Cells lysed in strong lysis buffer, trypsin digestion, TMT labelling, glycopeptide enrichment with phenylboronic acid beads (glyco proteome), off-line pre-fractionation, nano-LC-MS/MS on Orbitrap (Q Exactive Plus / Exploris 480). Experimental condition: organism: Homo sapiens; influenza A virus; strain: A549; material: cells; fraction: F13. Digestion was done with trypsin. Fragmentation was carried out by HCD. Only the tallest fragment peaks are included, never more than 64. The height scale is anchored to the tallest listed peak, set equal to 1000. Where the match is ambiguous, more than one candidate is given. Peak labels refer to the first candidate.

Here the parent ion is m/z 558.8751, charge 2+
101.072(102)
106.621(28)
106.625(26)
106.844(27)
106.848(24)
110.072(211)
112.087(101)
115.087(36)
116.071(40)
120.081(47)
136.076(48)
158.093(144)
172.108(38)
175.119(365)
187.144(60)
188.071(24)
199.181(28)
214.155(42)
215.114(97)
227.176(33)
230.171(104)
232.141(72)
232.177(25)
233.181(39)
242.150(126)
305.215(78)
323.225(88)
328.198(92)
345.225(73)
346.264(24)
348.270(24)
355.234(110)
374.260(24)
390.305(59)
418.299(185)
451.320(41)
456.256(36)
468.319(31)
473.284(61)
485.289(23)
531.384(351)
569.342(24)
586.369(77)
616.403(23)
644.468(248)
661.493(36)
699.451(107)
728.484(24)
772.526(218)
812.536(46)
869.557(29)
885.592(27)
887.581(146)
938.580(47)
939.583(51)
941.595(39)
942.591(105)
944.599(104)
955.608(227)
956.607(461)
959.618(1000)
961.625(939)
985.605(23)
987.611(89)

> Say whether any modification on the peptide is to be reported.
Yes. To be listed: a TMTpro tag on the N-terminus.

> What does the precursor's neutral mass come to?
The neutral mass is 1115.736 Da, from (m/z − 1.00728) × 2.

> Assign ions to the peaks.
  101.072 Q immonium
  112.087 R-NH3 immonium
  158.093 y1-NH3+
  175.119 y1+
  215.114 y2-NH3+
  232.141 y2+
  305.215 intact tag
  328.198 y3-NH3+
  345.225 y3+
  355.234 int. ILQ
  390.305 a1+
  418.299 b1+
  456.256 y4-NH3+
  468.319 int. ILQI
  473.284 y4+
  531.384 b2+
  569.342 y5-NH3+
  586.369 y5+
  644.468 b3+
  699.451 y6+
  772.526 b4+

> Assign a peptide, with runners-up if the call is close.
(+304.21)-LILQIGR
Certainty: 0.99

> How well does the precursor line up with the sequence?
Calculated m/z 558.8748 implies an error of +0.5 ppm.

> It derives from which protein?
UDP-N-acetylglucosamine transferase subunit ALG13 (ALG13, Q9NP73, Homo sapiens), residues 37 to 43.

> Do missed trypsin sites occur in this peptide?
No, none.

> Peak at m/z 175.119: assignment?
Ion y1+ is the peak at m/z 175.119: the last residue (R), charge 1+.